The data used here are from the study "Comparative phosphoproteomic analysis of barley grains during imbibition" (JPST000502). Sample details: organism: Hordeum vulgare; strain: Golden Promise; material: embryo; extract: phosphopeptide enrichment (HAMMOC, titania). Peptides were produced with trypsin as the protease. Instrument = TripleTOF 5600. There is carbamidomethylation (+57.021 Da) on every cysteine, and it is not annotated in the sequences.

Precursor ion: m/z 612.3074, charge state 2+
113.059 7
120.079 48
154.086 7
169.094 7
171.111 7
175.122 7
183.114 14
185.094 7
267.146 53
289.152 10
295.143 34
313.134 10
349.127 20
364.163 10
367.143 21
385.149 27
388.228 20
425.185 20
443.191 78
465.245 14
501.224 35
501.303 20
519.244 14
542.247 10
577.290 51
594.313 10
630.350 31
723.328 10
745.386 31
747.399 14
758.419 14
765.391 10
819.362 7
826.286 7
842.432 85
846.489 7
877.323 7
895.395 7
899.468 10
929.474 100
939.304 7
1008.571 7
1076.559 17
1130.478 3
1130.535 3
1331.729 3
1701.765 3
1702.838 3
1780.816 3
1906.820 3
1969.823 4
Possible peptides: {"FFSPDELVNR": "99%"}
Mods: none
Molecular formula: C56H82N14O17
Matched intensity: 46%
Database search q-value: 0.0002
Neutral mass: 1222.600 Da
Order not fixed by the main ion series: E6-L7, V8-N9
Fragment assignments: 120.079 = immonium F; 175.122 = y1; 185.094 = SP internal; 267.146 = a2; 295.143 = b2; 364.163 = b3-H2O; 388.228 = y3; 465.245 = y8++; 630.350 = y5; 745.386 = y6; 842.432 = y7; 929.474 = y8